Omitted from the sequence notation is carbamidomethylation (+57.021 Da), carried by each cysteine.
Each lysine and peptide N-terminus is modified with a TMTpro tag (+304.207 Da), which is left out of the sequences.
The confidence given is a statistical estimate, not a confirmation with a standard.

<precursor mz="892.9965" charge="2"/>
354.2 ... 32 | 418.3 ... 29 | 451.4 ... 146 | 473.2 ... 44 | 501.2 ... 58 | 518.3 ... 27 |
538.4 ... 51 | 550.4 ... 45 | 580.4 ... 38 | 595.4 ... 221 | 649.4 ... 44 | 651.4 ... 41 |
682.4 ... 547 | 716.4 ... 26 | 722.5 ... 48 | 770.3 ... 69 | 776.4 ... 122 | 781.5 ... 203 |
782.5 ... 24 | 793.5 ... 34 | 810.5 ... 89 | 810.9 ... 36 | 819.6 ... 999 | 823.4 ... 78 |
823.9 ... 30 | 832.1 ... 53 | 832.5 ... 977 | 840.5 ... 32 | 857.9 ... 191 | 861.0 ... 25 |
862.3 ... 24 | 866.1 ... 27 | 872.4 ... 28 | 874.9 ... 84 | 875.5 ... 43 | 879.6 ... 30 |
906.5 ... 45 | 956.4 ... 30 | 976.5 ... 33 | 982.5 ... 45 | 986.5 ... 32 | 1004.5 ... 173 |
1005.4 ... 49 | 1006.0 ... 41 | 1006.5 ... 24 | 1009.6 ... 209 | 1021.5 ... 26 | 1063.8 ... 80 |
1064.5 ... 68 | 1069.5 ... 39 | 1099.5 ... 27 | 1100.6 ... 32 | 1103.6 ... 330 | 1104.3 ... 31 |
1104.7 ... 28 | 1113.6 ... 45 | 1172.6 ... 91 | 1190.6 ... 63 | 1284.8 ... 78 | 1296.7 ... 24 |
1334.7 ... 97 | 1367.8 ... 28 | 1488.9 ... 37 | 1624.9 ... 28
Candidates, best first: {"IAGMEWAAAEK": 0.85}
Theoretical neutral mass: 1783.9788 Da | Error: -0.2 ppm | Explained intensity: 11% | Bond coverage: 7 of 10 | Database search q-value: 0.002 | From protein: Peptidase S8/S53 domain-containing protein (KY5_5080, A0A291QEW0) | Position in protein: 316-326 | Observed mass: 1783.978 Da | Peptide ends: one end was not made by the enzyme
What each peak is: 451.4 [y1] | 776.4 [y5-NH3] | 1334.7 [b10] | 722.5 [y4] | 649.4 [a4] | 651.4 [y3] | 580.4 [y2] | 793.5 [y5] | 418.3 [b1] | 1367.8 [y10] | 518.3 [a3] | 1296.7 [y9]

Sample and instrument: Sample species: Streptomyces formicae. The study examines how the formicamycin biosynthetic gene cluster in Streptomyces formicae is regulated by its pathway-specific regulators, including the redox-sensitive MarR-family repressor ForJ. Whole-cell proteomics compared wild type with a forJ deletion mutant grown on solid medium, using TMT16plex multiplexing with high-pH reversed-phase fractionation. Digestion was done with trypsin. The instrument was Orbitrap Eclipse, and the fragmentation method was CID. Fragment m/z values are accurate only to about 0.5.